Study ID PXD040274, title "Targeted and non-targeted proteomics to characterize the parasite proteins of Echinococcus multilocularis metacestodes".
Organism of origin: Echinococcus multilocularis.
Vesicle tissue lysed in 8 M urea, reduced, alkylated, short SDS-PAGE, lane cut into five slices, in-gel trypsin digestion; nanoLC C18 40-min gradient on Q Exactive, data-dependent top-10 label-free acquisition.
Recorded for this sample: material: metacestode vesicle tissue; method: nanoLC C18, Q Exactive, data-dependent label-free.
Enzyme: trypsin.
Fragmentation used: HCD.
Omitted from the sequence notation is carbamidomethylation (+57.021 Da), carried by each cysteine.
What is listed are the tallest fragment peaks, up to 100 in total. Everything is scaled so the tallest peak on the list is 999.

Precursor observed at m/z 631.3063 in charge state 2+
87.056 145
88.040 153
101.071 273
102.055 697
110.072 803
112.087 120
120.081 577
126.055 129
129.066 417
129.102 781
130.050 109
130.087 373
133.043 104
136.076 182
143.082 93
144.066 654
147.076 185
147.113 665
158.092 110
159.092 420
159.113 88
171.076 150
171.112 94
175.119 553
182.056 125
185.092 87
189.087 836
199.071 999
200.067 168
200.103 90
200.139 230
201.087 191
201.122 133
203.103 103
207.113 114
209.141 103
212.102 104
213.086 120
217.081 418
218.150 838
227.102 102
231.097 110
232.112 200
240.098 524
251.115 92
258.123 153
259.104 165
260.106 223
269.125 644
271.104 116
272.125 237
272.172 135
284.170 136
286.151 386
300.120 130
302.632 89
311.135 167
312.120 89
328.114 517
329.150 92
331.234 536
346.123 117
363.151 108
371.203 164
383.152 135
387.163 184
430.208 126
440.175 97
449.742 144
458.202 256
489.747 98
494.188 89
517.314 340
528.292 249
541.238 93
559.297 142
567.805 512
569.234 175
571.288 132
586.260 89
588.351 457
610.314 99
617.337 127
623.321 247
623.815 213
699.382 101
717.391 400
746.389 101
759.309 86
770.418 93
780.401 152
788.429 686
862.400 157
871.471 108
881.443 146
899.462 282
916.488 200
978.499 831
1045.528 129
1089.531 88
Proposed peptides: {"DTEQAEAWIAK": "99%"}
Elemental formula: C55H84N14O20
Theoretical neutral mass: 1260.5986 Da
Precursor error: -0.5 ppm
Bond coverage: 9 of 10
Organism: Echinococcus multilocularis
Observed mass: 1260.598 Da
Ion assignments: 147.113 y1; 218.150 y2; 331.234 y3; 517.314 y4; 588.351 y5; 717.391 y6; 788.429 y7; 916.488 y8; 1045.528 y9; 217.081 b2; 346.123 b3; 129.102 y1-H2O; 130.087 y1-NH3; 200.139 y2-H2O; 201.122 y2-NH3; 699.382 y6-H2O; 770.418 y7-H2O; 899.462 y8-NH3; 449.742 y8-H2O^2; 199.071 b2-H2O; 328.114 b3-H2O; 88.040 a1; 189.087 a2; 272.125 int AEA; 387.163 int EAW; 458.202 int AEAW; 101.071 imm. Q; 102.055 imm. E; 159.092 imm. W